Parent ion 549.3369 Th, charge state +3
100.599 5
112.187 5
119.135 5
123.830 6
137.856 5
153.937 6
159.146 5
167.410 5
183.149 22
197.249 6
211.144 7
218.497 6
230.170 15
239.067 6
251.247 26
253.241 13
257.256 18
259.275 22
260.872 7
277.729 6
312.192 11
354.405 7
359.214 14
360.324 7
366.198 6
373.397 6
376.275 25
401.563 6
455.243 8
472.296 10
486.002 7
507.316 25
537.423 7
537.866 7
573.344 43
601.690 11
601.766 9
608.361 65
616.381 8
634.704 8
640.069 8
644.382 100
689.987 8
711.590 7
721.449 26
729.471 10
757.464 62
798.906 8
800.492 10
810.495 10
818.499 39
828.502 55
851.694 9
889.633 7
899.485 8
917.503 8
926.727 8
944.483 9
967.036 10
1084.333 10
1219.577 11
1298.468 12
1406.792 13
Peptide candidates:
1) [+229.1629]-EITALAPLTMK[+229.1629] (near certain)
Mods: a TMT 6/10/11-plex tag on the N-terminus and a TMT 6/10/11-plex tag on K11
Chemical formula: C69[13C]8H134N14[15N]2O20S
Mass error: -0.1 ppm
Share of listed intensity explained: 59%
Protein's organism: Mytilus galloprovincialis
Order not shown by the fragments: none
Identified fragments:
mz,ion
376.275,y1
507.316,y2
608.361,y3
721.449,y4
818.499,y5
359.214,b1
472.296,b2
573.344,b3
644.382,b4
757.464,b5
828.502,b6
800.492,y5-18
810.495,b6-18
729.471,a5
183.149,int PL-28
211.144,int PL
312.192,int PLT
230.170,cleaved tag

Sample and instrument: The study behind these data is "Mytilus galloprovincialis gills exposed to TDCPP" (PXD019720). Origin (species): Mytilus galloprovincialis. Sample conditions: run type: fraction series; material: gills; mixed conditions: control, solvent control (acetone) and TDCPP 10 µg/L at 7 and 28 days; extract: high pH reversed-phase peptide fraction; fraction: fraction 7. Digested with trypsin. Instrument of acquisition: LTQ Orbitrap Elite.